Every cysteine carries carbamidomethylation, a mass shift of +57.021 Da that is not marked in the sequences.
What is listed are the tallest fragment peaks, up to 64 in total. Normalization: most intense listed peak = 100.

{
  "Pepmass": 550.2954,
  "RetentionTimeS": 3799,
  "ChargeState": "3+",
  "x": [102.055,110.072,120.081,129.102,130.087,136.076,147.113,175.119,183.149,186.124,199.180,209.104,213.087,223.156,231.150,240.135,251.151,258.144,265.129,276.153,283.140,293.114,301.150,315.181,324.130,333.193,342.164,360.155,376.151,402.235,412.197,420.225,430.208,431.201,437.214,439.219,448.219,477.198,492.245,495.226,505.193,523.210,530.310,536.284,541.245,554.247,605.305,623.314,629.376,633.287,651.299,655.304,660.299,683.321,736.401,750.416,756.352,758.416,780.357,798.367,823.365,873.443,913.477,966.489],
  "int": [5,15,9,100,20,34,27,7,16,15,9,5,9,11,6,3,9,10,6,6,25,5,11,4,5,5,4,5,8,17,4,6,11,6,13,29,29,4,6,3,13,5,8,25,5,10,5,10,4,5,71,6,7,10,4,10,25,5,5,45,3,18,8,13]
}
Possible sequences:
1) HILGDSLYGYKPSAK, 99%
Mods: none
Molecular formula: C76H117N19O22
Monoisotopic mass: 1647.8621 Da
Precursor error: +1.4 ppm
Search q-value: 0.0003
Assignments: 110.072 Imm-H | 129.102 y1-H2O | 130.087 y1-NH3 | 136.076 Imm-Y | 147.113 y1 | 223.156 a2 | 251.151 b2 | 402.235 y4 | 536.284 b5 | 605.305 b6-H2O | 623.314 b6 | 736.401 b7 | 750.416 y7 | 913.477 y8
Probably mixed in: HADIVM(ox)PITTSYER/3 at m/z 550.27, with 175.119 y1 | 209.104 b2 | 324.130 b3 | 437.214 b4 | 655.304 y5 | 683.321 b6 | 756.352 y6 | 966.489 y8

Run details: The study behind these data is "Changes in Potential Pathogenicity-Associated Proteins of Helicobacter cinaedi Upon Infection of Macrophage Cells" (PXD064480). Sample from Helicobacter cinaedi CCUG 18818 = ATCC BAA-847. The sample was digested using trypsin. Source instrument: Q Exactive HF.